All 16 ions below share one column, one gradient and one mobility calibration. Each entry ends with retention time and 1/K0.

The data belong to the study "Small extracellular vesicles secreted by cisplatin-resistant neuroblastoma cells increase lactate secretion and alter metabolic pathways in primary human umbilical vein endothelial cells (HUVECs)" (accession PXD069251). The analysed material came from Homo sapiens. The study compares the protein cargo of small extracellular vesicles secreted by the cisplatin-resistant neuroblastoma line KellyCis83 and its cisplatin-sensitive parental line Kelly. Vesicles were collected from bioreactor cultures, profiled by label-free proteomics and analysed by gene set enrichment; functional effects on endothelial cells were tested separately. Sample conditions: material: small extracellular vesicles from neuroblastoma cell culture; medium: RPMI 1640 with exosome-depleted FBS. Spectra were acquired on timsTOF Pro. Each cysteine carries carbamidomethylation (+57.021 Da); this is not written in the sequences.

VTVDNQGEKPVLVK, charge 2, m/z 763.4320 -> 1/K0 1.032, RT 17.3 min
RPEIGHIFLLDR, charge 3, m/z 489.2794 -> 1/K0 0.822, RT 32.3 min
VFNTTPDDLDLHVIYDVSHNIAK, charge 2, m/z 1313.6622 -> 1/K0 1.345, RT 46.5 min
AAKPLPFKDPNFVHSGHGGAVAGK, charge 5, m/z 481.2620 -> 1/K0 0.855, RT 18.8 min
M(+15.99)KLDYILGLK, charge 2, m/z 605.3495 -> 1/K0 0.923, RT 32.2 min
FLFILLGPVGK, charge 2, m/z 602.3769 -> 1/K0 0.917, RT 56.1 min
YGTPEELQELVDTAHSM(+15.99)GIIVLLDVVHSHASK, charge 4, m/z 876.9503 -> 1/K0 1.082, RT 56.0 min
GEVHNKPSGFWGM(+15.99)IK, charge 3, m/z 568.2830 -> 1/K0 0.827, RT 20.5 min
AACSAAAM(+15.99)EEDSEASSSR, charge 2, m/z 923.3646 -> 1/K0 1.090, RT 10.8 min
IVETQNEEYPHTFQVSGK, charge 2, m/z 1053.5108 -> 1/K0 1.187, RT 23.1 min
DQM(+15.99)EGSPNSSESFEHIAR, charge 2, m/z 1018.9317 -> 1/K0 1.116, RT 19.6 min
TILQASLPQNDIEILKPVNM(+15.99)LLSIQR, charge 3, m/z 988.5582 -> 1/K0 1.031, RT 54.8 min
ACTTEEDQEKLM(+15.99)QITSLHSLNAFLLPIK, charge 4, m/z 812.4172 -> 1/K0 1.009, RT 49.0 min
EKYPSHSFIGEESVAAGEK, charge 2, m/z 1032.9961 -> 1/K0 1.154, RT 20.1 min
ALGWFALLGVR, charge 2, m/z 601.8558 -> 1/K0 0.920, RT 57.1 min
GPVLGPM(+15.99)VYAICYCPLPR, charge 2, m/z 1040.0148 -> 1/K0 1.182, RT 44.1 min